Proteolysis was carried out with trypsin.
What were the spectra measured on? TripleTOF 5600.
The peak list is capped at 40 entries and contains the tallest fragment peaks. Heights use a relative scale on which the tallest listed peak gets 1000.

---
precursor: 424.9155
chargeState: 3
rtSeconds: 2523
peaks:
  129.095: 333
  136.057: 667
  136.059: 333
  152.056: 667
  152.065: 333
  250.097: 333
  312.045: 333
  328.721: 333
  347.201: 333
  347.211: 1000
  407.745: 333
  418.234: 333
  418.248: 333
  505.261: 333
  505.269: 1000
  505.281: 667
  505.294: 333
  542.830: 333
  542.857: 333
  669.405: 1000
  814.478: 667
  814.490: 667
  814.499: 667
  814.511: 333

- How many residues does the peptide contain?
  13 residues.

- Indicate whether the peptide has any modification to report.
  No, none to report.

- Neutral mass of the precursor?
  By the relation M = (m/z − 1.00728) × 3, M is 1271.725 Da.

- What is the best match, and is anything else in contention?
  TSAAKPLVSAATR (0.99)

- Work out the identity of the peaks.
  y3 at 347.201 | y8^2 at 407.745 | y4 at 418.234 | y5 at 505.269 | y11^2 at 542.830 | b7 at 669.405 | y8 at 814.478

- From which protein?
  Starch synthase, chloroplastic/amyloplastic (CHLRE_17g721500v5, A0A2K3CQC6), residues 711 to 723; it is shared, with other genes numbering 1.

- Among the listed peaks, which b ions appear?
  b7.

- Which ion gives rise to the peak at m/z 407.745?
  The peak at m/z 407.745 belongs to y8^2, i.e. the last 8 residues (PLVSAATR), charge 2+.

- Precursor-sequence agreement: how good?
  The calculated value is m/z 424.9139, and the resulting error is +3.9 ppm.